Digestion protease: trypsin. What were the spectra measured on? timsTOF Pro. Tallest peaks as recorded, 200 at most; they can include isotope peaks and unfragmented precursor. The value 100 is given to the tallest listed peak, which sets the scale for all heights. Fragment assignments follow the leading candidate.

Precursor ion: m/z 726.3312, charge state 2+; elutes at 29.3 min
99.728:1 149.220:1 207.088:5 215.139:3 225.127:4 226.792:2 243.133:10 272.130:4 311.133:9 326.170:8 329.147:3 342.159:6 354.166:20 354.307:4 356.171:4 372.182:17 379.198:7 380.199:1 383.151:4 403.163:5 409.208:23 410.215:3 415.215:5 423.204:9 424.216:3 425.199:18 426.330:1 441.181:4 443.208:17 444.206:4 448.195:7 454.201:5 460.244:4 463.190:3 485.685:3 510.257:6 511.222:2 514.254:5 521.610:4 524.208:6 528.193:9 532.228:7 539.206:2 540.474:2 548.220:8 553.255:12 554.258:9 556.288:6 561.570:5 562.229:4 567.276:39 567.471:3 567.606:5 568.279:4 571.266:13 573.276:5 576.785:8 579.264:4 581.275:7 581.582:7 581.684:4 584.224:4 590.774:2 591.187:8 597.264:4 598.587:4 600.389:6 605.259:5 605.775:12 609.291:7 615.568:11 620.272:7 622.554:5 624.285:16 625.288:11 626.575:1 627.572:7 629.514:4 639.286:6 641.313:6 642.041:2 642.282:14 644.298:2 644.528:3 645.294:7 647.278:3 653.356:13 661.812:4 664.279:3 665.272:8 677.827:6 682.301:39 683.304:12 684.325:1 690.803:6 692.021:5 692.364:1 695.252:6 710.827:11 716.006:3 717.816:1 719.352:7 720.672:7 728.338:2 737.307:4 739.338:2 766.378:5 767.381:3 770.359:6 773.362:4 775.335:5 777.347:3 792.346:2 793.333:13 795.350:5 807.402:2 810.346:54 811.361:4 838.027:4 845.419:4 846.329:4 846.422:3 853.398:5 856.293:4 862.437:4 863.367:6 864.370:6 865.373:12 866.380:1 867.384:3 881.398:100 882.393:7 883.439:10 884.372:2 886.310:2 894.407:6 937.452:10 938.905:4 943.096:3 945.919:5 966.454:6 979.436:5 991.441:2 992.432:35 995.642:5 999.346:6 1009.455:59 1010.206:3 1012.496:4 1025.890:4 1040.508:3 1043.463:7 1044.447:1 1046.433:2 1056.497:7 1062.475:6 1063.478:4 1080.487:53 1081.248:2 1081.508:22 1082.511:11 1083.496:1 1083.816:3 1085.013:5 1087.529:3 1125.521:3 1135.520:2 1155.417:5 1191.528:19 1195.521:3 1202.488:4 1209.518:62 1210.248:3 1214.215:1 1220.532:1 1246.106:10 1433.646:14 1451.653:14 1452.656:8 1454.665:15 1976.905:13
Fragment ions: 409.208 y3 +FDK | 510.257 y4 +T | 567.276 y5 +G | 682.301 y6 +D | 1080.487 y10 | 1209.518 y11 +E | 605.259 y11(2+) | 661.812 y12(2+) +L | 243.133 b2 +EL | 372.182 b3 +E | 770.359 b7 | 1043.463 b10 +DGT | 665.272 y6-NH3 | 1062.475 y10-H2O | 532.228 y10-NH3(2+) | 1191.528 y11-H2O | 225.127 b2-H2O | 354.166 b3-H2O | 867.384 b8-H2O | 215.139 a2 | 717.816 prec-NH3(2+) | 1451.653 prec | 410.215 y3+i | 568.279 y5+i | 683.304 y6+i | 1063.478 y10-H2O+i | 1452.656 prec+i
Leading candidate: ELEVQ(-nh3)STDGTFDK [about even, 55%]